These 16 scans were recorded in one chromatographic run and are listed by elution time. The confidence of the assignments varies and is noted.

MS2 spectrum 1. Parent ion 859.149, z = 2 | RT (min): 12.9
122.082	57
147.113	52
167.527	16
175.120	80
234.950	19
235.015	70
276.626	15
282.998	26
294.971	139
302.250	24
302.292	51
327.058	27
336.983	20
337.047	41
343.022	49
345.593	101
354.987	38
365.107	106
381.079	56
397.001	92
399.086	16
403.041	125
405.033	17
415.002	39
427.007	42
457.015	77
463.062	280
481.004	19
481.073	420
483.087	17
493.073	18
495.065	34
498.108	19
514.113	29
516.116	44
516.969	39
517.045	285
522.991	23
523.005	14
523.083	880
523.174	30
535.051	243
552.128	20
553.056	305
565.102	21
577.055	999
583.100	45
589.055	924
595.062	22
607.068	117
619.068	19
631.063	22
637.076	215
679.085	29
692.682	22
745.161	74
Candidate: no peptide assigned

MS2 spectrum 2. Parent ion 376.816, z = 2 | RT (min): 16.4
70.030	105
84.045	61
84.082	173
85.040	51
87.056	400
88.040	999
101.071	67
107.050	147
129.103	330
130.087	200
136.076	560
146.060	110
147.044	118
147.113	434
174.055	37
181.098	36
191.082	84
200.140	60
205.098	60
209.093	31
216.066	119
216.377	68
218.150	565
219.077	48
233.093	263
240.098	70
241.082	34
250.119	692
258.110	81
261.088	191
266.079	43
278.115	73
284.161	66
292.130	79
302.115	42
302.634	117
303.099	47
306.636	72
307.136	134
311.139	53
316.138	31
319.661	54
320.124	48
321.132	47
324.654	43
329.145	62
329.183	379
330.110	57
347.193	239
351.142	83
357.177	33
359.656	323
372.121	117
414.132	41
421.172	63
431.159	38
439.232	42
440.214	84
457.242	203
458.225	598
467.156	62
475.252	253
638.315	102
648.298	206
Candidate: not identified

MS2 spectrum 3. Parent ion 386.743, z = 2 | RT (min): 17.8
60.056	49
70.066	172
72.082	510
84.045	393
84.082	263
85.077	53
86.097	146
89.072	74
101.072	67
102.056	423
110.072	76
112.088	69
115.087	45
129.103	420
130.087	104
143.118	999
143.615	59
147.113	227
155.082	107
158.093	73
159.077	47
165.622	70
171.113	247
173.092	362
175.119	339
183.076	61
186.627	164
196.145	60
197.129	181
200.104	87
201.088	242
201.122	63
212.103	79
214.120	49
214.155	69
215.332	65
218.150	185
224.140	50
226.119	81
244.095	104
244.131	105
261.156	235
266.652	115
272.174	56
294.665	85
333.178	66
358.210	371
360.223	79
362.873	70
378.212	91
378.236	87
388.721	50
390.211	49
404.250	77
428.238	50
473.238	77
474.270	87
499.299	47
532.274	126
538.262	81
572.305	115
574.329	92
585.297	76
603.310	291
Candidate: no reliable match

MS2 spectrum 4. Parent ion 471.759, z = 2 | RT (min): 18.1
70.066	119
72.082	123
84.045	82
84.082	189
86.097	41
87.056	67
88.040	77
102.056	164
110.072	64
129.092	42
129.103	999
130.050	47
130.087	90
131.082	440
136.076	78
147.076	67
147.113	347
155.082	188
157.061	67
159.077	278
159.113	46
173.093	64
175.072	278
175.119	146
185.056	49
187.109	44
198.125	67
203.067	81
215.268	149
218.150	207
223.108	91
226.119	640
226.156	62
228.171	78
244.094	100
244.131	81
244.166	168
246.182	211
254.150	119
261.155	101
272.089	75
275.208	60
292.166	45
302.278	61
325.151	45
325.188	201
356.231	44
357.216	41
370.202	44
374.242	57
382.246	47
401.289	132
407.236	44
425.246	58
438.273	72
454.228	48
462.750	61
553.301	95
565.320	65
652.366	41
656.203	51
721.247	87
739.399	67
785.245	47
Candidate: not identified

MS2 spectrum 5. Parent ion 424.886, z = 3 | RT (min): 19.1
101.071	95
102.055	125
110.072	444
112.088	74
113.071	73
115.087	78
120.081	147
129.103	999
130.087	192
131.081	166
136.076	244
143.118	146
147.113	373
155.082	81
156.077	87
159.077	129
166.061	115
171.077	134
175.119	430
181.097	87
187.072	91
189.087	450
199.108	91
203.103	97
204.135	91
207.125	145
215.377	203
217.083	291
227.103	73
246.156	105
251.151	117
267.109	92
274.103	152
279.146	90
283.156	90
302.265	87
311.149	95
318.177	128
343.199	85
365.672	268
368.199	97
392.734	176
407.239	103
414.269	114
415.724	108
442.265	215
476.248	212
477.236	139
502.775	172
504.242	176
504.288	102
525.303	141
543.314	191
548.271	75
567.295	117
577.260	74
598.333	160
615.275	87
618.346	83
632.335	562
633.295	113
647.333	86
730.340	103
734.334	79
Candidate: no reliable match

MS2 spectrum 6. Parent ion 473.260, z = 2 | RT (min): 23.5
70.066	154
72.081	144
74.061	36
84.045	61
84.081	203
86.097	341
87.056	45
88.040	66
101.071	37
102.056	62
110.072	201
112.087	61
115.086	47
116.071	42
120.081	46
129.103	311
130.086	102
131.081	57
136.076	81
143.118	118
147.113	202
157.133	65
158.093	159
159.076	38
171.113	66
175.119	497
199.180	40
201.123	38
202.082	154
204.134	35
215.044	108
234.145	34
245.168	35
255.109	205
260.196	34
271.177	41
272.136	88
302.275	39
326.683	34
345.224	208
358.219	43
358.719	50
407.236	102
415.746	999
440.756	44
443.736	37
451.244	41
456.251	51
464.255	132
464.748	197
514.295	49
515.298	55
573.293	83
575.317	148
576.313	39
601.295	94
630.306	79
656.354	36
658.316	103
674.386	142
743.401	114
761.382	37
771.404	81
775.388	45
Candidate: DRVTEGIR
Est. probability: 0.90
Matched peaks:
70.066	154	none
72.081	144	immonium V
74.061	36	immonium T
84.045	61	immonium E-H2O
84.081	203	none
86.097	341	immonium L/I
87.056	45	none
88.040	66	a1
101.071	37	none
102.056	62	immonium E
110.072	201	none
112.087	61	immonium R-NH3
115.086	47	none
116.071	42	none
120.081	46	none
129.103	311	none
130.086	102	none
131.081	57	none
136.076	81	none
143.118	118	internal GI-CO
147.113	202	none
157.133	65	none
158.093	159	y1-NH3
159.076	38	none
171.113	66	internal GI
175.119	497	y1
199.180	40	none
201.123	38	internal VT
202.082	154	none
204.134	35	none
215.044	108	none
234.145	34	none
245.168	35	none
255.109	205	b2-NH3
260.196	34	none
271.177	41	y2-NH3
272.136	88	b2
302.275	39	none
326.683	34	none
345.224	208	y3
358.219	43	none
358.719	50	none
407.236	102	y7-NH3++
415.746	999	y7++
440.756	44	none
443.736	37	none
451.244	41	none
456.251	51	none
464.255	132	parent-H2O++
464.748	197	parent-NH3++
514.295	49	none
515.298	55	none
573.293	83	none
575.317	148	y5
576.313	39	none
601.295	94	b5
630.306	79	none
656.354	36	none
658.316	103	b6
674.386	142	y6
743.401	114	a7
761.382	37	none
771.404	81	b7
775.388	45	none

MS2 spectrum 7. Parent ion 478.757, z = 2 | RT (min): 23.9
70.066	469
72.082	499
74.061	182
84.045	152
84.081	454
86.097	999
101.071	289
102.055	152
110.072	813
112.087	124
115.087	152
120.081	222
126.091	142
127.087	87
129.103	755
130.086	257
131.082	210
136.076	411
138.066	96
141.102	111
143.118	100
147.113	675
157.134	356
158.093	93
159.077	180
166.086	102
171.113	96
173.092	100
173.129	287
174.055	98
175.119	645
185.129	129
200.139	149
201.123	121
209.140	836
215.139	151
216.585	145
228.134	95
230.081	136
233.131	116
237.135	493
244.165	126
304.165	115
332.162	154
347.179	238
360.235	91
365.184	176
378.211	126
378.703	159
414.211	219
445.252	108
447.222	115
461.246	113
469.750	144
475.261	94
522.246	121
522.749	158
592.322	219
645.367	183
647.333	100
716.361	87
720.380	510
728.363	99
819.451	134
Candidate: HVYPERR
Est. probability: 0.25
Other contenders: HVNFINGR (0.05)
More than one sequence is compatible with the scan.
Matched peaks (best match):
70.066	469	immonium P
72.082	499	immonium V
74.061	182	none
84.045	152	immonium E-H2O
84.081	454	none
86.097	999	none
101.071	289	none
102.055	152	immonium E
110.072	813	immonium H
112.087	124	immonium R-NH3
115.087	152	none
120.081	222	none
126.091	142	none
127.087	87	none
129.103	755	none
130.086	257	none
131.082	210	none
136.076	411	immonium Y
138.066	96	none
141.102	111	none
143.118	100	none
147.113	675	none
157.134	356	none
158.093	93	y1-NH3
159.077	180	none
166.086	102	none
171.113	96	none
173.092	100	none
173.129	287	none
174.055	98	none
175.119	645	y1
185.129	129	none
200.139	149	none
201.123	121	none
209.140	836	a2
215.139	151	none
216.585	145	none
228.134	95	none
230.081	136	none
233.131	116	none
237.135	493	b2
244.165	126	none
304.165	115	none
332.162	154	none
347.179	238	none
360.235	91	none
365.184	176	none
378.211	126	none
378.703	159	none
414.211	219	none
445.252	108	none
447.222	115	none
461.246	113	none
469.750	144	parent-H2O++
475.261	94	none
522.246	121	none
522.749	158	none
592.322	219	none
645.367	183	none
647.333	100	none
716.361	87	none
720.380	510	y5
728.363	99	none
819.451	134	y6

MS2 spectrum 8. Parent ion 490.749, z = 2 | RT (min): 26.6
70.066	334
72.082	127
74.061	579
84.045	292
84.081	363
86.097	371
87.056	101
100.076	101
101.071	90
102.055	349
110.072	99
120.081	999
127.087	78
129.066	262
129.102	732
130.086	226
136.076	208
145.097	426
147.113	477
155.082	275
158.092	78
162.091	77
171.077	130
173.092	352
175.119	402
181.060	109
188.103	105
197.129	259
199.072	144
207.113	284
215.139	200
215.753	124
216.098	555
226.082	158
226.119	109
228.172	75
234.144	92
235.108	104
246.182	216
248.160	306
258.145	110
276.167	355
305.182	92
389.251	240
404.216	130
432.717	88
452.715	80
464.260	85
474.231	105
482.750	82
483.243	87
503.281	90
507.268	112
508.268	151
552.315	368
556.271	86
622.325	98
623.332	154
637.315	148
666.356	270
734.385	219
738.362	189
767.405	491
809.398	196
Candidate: EITSSGSATK
Est. probability: 0.75
Matched peaks:
70.066	334	none
72.082	127	none
74.061	579	immonium T
84.045	292	immonium E-H2O
84.081	363	immonium K-NH3
86.097	371	immonium L/I
87.056	101	none
100.076	101	none
101.071	90	none
102.055	349	a1
110.072	99	none
120.081	999	none
127.087	78	none
129.066	262	none
129.102	732	y1-H2O
130.086	226	y1-NH3
136.076	208	none
145.097	426	none
147.113	477	y1
155.082	275	none
158.092	78	none
162.091	77	none
171.077	130	none
173.092	352	none
175.119	402	none
181.060	109	none
188.103	105	none
197.129	259	none
199.072	144	none
207.113	284	none
215.139	200	a2
215.753	124	none
216.098	555	none
226.082	158	none
226.119	109	none
228.172	75	none
234.144	92	none
235.108	104	none
246.182	216	none
248.160	306	y2
258.145	110	none
276.167	355	none
305.182	92	none
389.251	240	none
404.216	130	none
432.717	88	none
452.715	80	none
464.260	85	none
474.231	105	none
482.750	82	none
483.243	87	none
503.281	90	none
507.268	112	none
508.268	151	none
552.315	368	none
556.271	86	none
622.325	98	none
623.332	154	none
637.315	148	y7
666.356	270	none
734.385	219	none
738.362	189	y8
767.405	491	none
809.398	196	none

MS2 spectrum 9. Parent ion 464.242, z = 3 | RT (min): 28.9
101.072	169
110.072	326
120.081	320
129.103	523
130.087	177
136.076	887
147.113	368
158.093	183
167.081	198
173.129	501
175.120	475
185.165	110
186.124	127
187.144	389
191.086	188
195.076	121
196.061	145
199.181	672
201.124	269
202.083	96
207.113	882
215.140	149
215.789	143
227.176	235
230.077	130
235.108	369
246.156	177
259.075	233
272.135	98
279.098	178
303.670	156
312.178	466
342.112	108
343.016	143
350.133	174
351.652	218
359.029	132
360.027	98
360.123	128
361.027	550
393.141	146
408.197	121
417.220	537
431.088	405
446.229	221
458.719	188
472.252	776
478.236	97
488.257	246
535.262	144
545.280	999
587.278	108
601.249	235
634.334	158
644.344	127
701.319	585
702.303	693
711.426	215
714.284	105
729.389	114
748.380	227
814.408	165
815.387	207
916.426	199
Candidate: not identified

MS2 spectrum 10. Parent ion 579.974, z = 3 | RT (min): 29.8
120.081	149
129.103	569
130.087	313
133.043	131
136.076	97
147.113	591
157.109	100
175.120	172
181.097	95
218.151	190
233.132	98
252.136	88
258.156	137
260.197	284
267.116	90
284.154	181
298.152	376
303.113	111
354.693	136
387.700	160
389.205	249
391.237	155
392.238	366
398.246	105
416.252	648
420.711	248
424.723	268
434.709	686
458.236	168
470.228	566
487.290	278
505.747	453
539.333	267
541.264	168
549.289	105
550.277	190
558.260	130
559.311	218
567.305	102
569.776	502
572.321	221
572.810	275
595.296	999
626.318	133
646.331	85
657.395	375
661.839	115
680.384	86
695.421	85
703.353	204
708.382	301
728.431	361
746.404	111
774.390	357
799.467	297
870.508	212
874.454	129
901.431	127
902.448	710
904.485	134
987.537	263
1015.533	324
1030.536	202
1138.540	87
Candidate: unidentified

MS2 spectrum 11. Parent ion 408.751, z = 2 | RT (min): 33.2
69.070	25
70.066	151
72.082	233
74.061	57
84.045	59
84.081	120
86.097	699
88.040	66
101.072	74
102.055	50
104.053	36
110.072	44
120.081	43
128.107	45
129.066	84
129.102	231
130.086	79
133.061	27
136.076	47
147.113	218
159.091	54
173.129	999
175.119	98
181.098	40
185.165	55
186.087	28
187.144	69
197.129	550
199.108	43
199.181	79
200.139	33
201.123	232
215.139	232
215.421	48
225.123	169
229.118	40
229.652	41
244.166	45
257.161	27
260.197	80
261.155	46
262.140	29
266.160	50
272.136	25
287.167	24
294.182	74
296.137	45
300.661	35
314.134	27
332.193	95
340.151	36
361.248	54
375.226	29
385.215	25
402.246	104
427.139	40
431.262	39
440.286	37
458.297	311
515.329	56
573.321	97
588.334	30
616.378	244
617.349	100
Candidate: TVTIINR
Est. probability: 0.45
Matched peaks:
69.070	25	none
70.066	151	none
72.082	233	immonium V
74.061	57	a1
84.045	59	none
84.081	120	none
86.097	699	immonium L/I
88.040	66	none
101.072	74	none
102.055	50	none
104.053	36	none
110.072	44	none
120.081	43	none
128.107	45	none
129.066	84	none
129.102	231	none
130.086	79	none
133.061	27	none
136.076	47	none
147.113	218	none
159.091	54	none
173.129	999	a2
175.119	98	y1
181.098	40	none
185.165	55	none
186.087	28	none
187.144	69	none
197.129	550	none
199.108	43	none
199.181	79	none
200.139	33	none
201.123	232	b2
215.139	232	none
215.421	48	none
225.123	169	none
229.118	40	none
229.652	41	none
244.166	45	none
257.161	27	none
260.197	80	none
261.155	46	none
262.140	29	none
266.160	50	none
272.136	25	y2-NH3
287.167	24	none
294.182	74	none
296.137	45	none
300.661	35	none
314.134	27	none
332.193	95	none
340.151	36	none
361.248	54	none
375.226	29	none
385.215	25	none
402.246	104	y3
427.139	40	none
431.262	39	none
440.286	37	none
458.297	311	none
515.329	56	y4
573.321	97	none
588.334	30	none
616.378	244	y5
617.349	100	none

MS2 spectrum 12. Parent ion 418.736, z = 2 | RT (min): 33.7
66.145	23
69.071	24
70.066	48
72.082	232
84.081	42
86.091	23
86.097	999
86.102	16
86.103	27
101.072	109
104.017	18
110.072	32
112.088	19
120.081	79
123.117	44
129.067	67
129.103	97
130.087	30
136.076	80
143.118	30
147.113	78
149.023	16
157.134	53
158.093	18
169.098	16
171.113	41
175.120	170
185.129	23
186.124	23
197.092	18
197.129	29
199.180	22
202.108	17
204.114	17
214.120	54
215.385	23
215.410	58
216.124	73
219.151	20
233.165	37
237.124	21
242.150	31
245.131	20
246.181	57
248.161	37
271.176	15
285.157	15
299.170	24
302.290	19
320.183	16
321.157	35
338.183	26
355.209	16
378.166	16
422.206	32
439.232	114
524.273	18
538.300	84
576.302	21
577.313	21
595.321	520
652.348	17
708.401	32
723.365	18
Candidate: GAIGVTYR
Est. probability: 0.90
Matched peaks:
66.145	23	none
69.071	24	none
70.066	48	none
72.082	232	immonium V
84.081	42	none
86.091	23	none
86.097	999	immonium L/I
86.102	16	none
86.103	27	none
101.072	109	a2
104.017	18	none
110.072	32	none
112.088	19	immonium R-NH3
120.081	79	none
123.117	44	none
129.067	67	b2
129.103	97	none
130.087	30	none
136.076	80	immonium Y
143.118	30	internal IG-CO
147.113	78	none
149.023	16	none
157.134	53	internal AI-CO
158.093	18	y1-NH3
169.098	16	none
171.113	41	internal IG
175.120	170	y1
185.129	23	internal AI
186.124	23	none
197.092	18	none
197.129	29	none
199.180	22	none
202.108	17	none
204.114	17	none
214.120	54	none
215.385	23	none
215.410	58	none
216.124	73	none
219.151	20	none
233.165	37	none
237.124	21	none
242.150	31	b3
245.131	20	none
246.181	57	none
248.161	37	none
271.176	15	a4
285.157	15	none
299.170	24	b4
302.290	19	none
320.183	16	none
321.157	35	y2-NH3
338.183	26	y2
355.209	16	none
378.166	16	none
422.206	32	y3-NH3
439.232	114	y3
524.273	18	none
538.300	84	y4
576.302	21	none
577.313	21	y5-H2O
595.321	520	y5
652.348	17	none
708.401	32	y6
723.365	18	none

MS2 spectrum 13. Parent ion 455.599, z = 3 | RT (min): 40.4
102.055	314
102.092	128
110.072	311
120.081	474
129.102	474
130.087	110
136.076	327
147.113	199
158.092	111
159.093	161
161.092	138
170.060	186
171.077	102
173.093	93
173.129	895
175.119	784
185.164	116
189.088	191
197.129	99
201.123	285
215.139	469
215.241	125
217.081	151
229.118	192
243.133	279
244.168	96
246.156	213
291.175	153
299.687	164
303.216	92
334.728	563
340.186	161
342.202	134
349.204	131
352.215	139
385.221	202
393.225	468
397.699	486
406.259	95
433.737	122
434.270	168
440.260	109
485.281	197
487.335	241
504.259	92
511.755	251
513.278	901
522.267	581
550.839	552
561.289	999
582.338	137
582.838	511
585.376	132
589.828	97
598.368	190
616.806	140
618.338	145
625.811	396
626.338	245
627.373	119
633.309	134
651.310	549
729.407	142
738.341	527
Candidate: SLFRNLM(+15.99)AIKR
Est. probability: 0.60
Matched peaks:
102.055	314	none
102.092	128	none
110.072	311	none
120.081	474	immonium F
129.102	474	none
130.087	110	none
136.076	327	none
147.113	199	none
158.092	111	y1-NH3
159.093	161	none
161.092	138	none
170.060	186	none
171.077	102	none
173.093	93	none
173.129	895	a2
175.119	784	y1
185.164	116	none
189.088	191	none
197.129	99	none
201.123	285	b2
215.139	469	none
215.241	125	none
217.081	151	none
229.118	192	none
243.133	279	none
244.168	96	y4++
246.156	213	none
291.175	153	none
299.687	164	none
303.216	92	y2
334.728	563	none
340.186	161	none
342.202	134	none
349.204	131	none
352.215	139	none
385.221	202	none
393.225	468	none
397.699	486	none
406.259	95	none
433.737	122	none
434.270	168	parent-CH4SO+++
440.260	109	none
485.281	197	none
487.335	241	y4
504.259	92	none
511.755	251	none
513.278	901	none
522.267	581	none
550.839	552	y9-CH4SO++
561.289	999	none
582.338	137	none
582.838	511	y9++
585.376	132	none
589.828	97	none
598.368	190	none
616.806	140	none
618.338	145	b5
625.811	396	none
626.338	245	none
627.373	119	none
633.309	134	none
651.310	549	none
729.407	142	none
738.341	527	none
Probable second peptide in the scan: IRDQLSEEFAR (3+), giving 246.16 -> y2 | 385.22 -> b3 | 393.23 -> y3 | 513.28 -> b4 | 522.27 -> y4 | 651.31 -> y5 | 738.34 -> y6

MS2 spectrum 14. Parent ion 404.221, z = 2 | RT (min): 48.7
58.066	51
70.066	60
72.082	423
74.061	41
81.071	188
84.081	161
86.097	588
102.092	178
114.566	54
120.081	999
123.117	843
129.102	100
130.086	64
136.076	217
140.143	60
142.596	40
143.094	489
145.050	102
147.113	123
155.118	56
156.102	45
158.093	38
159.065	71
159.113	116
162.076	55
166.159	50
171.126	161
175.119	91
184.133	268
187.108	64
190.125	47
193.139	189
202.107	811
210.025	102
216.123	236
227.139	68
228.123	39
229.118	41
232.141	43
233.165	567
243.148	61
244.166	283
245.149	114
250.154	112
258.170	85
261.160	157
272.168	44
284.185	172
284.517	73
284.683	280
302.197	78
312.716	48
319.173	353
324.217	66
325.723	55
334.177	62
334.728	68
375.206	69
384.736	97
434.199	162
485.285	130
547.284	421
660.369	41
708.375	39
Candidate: FLLDGSR
Est. probability: 0.90
Matched peaks:
58.066	51	none
70.066	60	none
72.082	423	none
74.061	41	none
81.071	188	none
84.081	161	none
86.097	588	immonium L/I
102.092	178	none
114.566	54	none
120.081	999	immonium F
123.117	843	none
129.102	100	none
130.086	64	none
136.076	217	none
140.143	60	none
142.596	40	none
143.094	489	none
145.050	102	none
147.113	123	none
155.118	56	none
156.102	45	none
158.093	38	y1-NH3
159.065	71	none
159.113	116	none
162.076	55	none
166.159	50	none
171.126	161	none
175.119	91	y1
184.133	268	none
187.108	64	none
190.125	47	none
193.139	189	none
202.107	811	none
210.025	102	none
216.123	236	none
227.139	68	none
228.123	39	none
229.118	41	none
232.141	43	none
233.165	567	a2
243.148	61	b2-H2O
244.166	283	none
245.149	114	none
250.154	112	none
258.170	85	none
261.160	157	b2
272.168	44	none
284.185	172	none
284.517	73	none
284.683	280	none
302.197	78	none
312.716	48	none
319.173	353	y3
324.217	66	none
325.723	55	none
334.177	62	none
334.728	68	none
375.206	69	none
384.736	97	none
434.199	162	y4
485.285	130	none
547.284	421	y5
660.369	41	y6
708.375	39	none

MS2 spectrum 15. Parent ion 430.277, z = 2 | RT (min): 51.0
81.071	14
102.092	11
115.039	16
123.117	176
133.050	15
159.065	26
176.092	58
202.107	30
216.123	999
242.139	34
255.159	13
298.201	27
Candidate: no reliable match

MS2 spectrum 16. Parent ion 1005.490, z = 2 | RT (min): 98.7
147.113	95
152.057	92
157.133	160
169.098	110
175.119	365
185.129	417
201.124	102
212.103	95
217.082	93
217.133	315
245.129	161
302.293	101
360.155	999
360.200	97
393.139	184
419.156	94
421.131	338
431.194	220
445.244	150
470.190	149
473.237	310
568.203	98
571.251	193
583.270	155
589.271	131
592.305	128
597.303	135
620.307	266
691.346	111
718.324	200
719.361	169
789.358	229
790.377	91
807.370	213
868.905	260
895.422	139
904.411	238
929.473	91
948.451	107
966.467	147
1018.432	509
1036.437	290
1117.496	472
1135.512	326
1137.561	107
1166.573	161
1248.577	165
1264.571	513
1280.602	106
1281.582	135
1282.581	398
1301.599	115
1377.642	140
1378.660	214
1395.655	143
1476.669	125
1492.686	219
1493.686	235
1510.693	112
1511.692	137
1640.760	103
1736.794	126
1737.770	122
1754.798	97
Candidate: no reliable match

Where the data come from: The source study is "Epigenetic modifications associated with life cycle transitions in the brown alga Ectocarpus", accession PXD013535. The sample was obtained from Ectocarpus siliculosus. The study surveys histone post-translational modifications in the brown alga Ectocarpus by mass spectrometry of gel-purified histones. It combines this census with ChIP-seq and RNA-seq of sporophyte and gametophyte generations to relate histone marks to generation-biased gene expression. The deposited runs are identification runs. Experimental condition: strain: Ec32; material: histones from isolated nuclei; extract: acid-extracted histones, SDS-PAGE gel band, protease digest. Digestion was done with trypsin. Spectra from Q Exactive HF-X, fragmentation method HCD.